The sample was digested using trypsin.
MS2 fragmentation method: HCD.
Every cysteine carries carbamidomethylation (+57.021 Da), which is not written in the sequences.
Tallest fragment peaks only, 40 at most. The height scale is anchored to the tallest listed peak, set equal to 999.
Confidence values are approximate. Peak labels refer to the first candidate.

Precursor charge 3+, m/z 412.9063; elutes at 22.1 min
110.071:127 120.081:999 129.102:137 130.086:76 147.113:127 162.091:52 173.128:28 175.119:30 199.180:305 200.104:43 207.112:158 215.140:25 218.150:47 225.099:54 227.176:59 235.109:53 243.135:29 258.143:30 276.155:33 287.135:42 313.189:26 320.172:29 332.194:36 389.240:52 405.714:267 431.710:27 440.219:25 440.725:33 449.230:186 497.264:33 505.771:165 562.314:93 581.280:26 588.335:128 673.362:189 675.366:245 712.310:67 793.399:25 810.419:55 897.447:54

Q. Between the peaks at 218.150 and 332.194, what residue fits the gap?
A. The interval measures 114.044 and matches asparagine (N), residue mass 114.043.

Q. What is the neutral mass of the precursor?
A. Using (m/z − 1.00728) × 3, the mass is 1235.697 Da.

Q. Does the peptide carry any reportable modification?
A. No modifications to list.

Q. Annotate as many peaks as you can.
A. y1 +K at 147.113, y2 +A at 218.150, y3 +N at 332.194, y7 at 673.362, y8 +H at 810.419, y8^2 at 405.714, y9 +S at 897.447, y9^2 at 449.230, y10^2 +L at 505.771, y11^2 +L at 562.314, b2 +LL at 227.176, y1-H2O at 129.102, y1-NH3 at 130.086, y8-NH3 at 793.399, y10-NH3^2 at 497.264, a2 at 199.180, internal SH at 225.099, Imm-H at 110.071

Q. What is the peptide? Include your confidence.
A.
1. LLLSHGANVNAK | confident

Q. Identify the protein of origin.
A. Protein phosphatase 1 regulatory inhibitor subunit 16B (PPP1R16B, Q96T49, Homo sapiens), residues 119 to 130; number of other genes with the same peptide: 1.